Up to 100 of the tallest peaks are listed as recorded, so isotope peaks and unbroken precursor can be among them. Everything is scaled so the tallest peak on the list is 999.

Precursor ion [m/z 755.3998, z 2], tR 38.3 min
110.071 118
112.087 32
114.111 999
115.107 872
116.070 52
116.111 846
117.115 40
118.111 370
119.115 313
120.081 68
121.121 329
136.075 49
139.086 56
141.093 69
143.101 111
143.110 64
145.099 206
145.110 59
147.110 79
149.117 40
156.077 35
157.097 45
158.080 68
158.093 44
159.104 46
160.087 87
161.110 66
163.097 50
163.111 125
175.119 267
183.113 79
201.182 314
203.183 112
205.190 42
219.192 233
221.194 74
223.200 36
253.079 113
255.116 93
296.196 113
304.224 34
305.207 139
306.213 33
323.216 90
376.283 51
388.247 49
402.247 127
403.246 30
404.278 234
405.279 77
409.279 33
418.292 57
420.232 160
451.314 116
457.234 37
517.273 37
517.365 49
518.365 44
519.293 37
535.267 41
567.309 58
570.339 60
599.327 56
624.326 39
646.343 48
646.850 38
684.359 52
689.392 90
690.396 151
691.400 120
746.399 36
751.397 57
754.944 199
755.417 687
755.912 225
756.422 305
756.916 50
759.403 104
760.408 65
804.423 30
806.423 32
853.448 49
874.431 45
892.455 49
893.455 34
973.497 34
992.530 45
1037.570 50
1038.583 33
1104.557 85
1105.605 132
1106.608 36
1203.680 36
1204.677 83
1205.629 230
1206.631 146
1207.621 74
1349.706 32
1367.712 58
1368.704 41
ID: (itraq8)-TMVDLEDQVR (good, 90%)
Modifications: an iTRAQ 8-plex tag on the N-terminus | Formula: C56[13C]7H108N17[15N]O22S | Monoisotopic mass: 1508.7811 Da | Error: +2.6 ppm | Source protein: Uso1p (C7M84_010184, A0A423T4T4) | Residues: 320-329 | Species: Penaeus vannamei | Measured neutral mass: 1508.785 Da
Peak assignments: immonium R-NH3 (112.087) | reporter (114.111) | reporter (115.107) | reporter (116.111) | reporter (117.115) | reporter (118.111) | reporter (119.115) | reporter (121.121) | y1-NH3 (158.093) | y1 (175.119) | y3 (402.247) | y3 M+1 (403.246) | y4 (517.273) | b2-H2O (519.293) | precursor-H2O++ (746.399) | b4 (751.397) | y6 (759.403) | y6 M+1 (760.408) | y7 (874.431) | y8 (973.497) | y9 (1104.557)

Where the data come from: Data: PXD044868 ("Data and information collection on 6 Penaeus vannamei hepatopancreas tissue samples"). Sample origin: Penaeus vannamei. Sample conditions: material: hepatopancreas; treatment: white spot syndrome virus infection; time: 12 h post infection. Proteins were digested with trypsin. Spectra from Q Exactive HF.